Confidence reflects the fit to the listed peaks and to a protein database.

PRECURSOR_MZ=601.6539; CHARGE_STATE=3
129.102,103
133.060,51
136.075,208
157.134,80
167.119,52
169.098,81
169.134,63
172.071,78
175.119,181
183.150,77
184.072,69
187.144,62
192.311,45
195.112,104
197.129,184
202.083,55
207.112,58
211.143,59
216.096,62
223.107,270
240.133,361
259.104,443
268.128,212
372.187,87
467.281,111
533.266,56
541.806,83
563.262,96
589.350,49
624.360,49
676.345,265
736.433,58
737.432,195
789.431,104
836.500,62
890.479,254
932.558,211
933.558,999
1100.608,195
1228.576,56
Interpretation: (+43.01)-TGGLYPAPLTIIEC(+57.02)VR, 90%
PTMs: carbamylation on the N-terminus and carbamidomethylation on C14
Molecular formula: C80H131N21O24S
Calculated monoisotopic mass: 1801.9397 Da
Precursor mass error: +0.1 ppm
Cleavages seen: 9 of 15
Precursor neutral mass: 1801.940 Da
Order not fixed by the main ion series: T1-G2, Y5-A7, P8-L9, E13-V15
Peak labels:
y1: 175.119
y4: 563.262
y5: 676.345
y6: 789.431
y7: 890.479
y9: 1100.608
b2: 202.083
b3: 259.104
b4: 372.187
y9-H2O^2+: 541.806
b2-H2O: 184.072
immonium Y: 136.075

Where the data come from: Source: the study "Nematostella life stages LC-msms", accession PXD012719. Origin (species): Nematostella vectensis. The protease here was trypsin. What were the spectra measured on? Q Exactive. Processing: isotope clusters collapsed and converted to charge 1; other peaks left as measured.